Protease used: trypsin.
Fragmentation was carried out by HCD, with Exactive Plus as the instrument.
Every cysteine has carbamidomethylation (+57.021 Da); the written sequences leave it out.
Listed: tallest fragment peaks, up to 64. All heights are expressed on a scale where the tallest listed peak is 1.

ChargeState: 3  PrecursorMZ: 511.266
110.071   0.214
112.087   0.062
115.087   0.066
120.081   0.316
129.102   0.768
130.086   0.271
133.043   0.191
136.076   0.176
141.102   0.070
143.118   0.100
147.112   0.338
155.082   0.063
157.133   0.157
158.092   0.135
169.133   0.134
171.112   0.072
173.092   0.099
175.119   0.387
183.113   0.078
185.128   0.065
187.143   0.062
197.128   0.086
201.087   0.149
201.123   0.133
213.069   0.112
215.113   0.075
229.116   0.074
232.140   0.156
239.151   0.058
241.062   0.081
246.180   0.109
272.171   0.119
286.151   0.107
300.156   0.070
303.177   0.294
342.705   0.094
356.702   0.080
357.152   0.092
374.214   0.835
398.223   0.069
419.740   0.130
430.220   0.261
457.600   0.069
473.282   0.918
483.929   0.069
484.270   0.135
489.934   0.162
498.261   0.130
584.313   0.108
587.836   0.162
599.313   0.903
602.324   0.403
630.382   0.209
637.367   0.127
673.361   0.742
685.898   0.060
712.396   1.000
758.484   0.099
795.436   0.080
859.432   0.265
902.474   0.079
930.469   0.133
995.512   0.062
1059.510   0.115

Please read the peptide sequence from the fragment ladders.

The precursor m/z of 511.266 at charge 3+ translates to a neutral mass of 1530.776 Da.

The y-ion series, read from the C-terminus, with a start of 19.018 (water plus a proton):
y1 175.119: +156.101 = R
y2 232.140: +57.021 = G
y3 303.177: +71.037 = A
y4 374.214: +71.037 = A
y5 473.282: +99.068 = V
y6 602.324: +129.042 = E
y7 673.361: +71.037 = A
MH+ - last y ion: 858.42 = residues left unassigned

We read the b series from the N-terminus, starting from a proton (1.007):
b? 599.313: +598.306 = residues left unassigned
b? 712.396: +113.083 = L/I
b? 859.432: +147.036 = M(+15.99)
b? 930.469: +71.037 = A
b? 1059.510: +129.041 = E

These steps get as far as {598.306}LM(ox)AEVAAGR, leaving the gaps open. L is written for L/I.

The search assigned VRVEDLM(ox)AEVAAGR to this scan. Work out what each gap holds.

The gap of 598.306 is VRVED, calculated 598.307.
The whole peptide comes to 1530.782 Da, against 1530.776 measured.

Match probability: 0.99
Identified fragments:
112.09 immonium R-NH3
120.08 b2-NH3++
143.12 internal-VA-CO
158.09 y1-NH3
171.11 internal-VA
173.09 internal-AE-CO
175.12 y1
201.09 internal-AE
201.12 internal-VE-CO
215.11 y2-NH3
229.12 internal-VE
232.14 y2
239.15 b2-NH3
286.15 y3-NH3
300.16 internal-AEV
303.18 y3
356.70 b6++
374.21 y4
430.22 b7++
473.28 y5
489.93 parent-CH4SO+++
584.31 y6-H2O
599.31 b5
602.32 y6
673.36 y7
712.40 b6
795.44 b7-CH4SO
859.43 b7
902.47 a8
930.47 b8
995.51 b9-CH4SO
1059.51 b9